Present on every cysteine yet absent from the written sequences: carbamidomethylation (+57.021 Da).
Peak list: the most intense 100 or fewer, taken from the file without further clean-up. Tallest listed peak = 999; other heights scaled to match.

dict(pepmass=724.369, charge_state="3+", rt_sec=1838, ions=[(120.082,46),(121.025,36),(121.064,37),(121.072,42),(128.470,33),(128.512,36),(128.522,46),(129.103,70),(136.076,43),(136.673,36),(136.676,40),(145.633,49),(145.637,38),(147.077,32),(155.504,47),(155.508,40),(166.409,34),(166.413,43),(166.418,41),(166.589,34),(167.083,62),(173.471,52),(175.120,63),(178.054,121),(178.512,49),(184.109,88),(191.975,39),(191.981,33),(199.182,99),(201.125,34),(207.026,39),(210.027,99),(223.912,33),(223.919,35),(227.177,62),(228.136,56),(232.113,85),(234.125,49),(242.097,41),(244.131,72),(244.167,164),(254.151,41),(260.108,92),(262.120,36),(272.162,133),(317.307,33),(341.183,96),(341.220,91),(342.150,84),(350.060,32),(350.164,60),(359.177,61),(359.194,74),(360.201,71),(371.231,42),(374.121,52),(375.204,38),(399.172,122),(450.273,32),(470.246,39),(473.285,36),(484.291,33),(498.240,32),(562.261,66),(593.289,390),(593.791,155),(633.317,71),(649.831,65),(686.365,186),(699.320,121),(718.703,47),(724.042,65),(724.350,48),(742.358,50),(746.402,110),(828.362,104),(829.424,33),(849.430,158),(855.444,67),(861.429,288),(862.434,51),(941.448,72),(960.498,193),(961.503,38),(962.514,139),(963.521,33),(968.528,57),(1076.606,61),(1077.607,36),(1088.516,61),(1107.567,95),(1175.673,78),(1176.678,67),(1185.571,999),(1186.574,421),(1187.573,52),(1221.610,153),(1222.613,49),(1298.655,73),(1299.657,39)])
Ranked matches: {"QMVGVSASLIPFLEHSDANR": "99%"}
Elemental formula: C94H151N27O30S; Calculated monoisotopic mass: 2170.0841 Da; Backbone bonds with an ion: 10 of 19; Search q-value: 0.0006; From protein: DNA-directed RNA polymerase subunit beta (rpoB, Q1Q128); Location: 591-610; Organism: Kuenenia stuttgartiensis; Observed mass: 2170.085 Da
Labelled peaks: immonium F at 120.082, y1 at 175.120, a2 at 232.113, b2-H2O at 242.097, internal GVS at 244.131, internal ASL-H2O at 254.151, b2 at 260.108, internal ASL at 272.162, b3-NH3 at 342.150, y6++ at 350.164, b3 at 359.177, internal SASL at 359.194, b4-NH3 at 399.172, b5-NH3 at 498.240, y5 at 562.261, y10++ at 593.289, y10++ isotope at 593.791, y11++ at 649.831, y6 at 699.320, prec-NH3+++ at 718.703, b8-H2O at 742.358, y7 at 828.362, b9-H2O at 855.444, y8 at 941.448, b10-H2O at 968.528, y9 at 1088.516, y10 at 1185.571, y10 isotope at 1186.574, y10 2nd isotope at 1187.573, y11 at 1298.655, y11 isotope at 1299.657

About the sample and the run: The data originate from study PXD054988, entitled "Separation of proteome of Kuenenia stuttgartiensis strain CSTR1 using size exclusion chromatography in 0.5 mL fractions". Material from Candidatus Kuenenia stuttgartensis was analysed. Sample details: run type: fraction series; strain: CSTR1; material: cell extract; extract: size exclusion fraction F3 (0.5 mL); fraction: F3. For digestion, trypsin was used. Fragmentation: HCD; instrument: Orbitrap Fusion.